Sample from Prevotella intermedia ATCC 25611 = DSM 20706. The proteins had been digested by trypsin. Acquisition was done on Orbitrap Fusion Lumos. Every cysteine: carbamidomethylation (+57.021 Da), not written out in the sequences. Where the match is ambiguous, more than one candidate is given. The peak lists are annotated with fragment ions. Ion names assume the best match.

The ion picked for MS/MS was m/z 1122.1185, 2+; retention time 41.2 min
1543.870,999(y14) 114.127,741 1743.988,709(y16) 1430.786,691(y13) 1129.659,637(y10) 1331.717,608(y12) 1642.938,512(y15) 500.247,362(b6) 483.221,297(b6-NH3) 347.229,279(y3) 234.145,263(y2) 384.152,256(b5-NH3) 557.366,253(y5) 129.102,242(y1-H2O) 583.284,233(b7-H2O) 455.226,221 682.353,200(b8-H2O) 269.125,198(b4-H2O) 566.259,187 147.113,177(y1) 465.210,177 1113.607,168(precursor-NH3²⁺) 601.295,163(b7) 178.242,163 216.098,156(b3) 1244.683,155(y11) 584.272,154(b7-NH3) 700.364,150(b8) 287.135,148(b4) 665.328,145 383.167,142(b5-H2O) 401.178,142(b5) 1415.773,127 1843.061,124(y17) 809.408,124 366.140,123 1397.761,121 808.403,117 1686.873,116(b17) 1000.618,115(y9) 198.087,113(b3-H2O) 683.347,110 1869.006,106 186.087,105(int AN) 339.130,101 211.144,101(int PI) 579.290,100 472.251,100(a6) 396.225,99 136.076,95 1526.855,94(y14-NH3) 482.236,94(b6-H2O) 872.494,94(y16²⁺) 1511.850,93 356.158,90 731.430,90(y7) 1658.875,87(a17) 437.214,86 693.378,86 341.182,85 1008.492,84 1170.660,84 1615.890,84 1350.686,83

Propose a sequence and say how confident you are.
#1 GGTANVTVIVSDERISSPILSK (0.99)

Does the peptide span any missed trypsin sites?
Total missed: 1 (after R14).

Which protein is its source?
2-oxoglutarate ferredoxin oxidoreductase subunit gamma (CLI71_07815, A0A0S3UI80), residues 45 to 66; the same sequence is also encoded elsewhere (other genes: 4).

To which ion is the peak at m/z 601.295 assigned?
mz=601.295; ion=b7; description=the first 7 residues (GGTANVT), charge 1+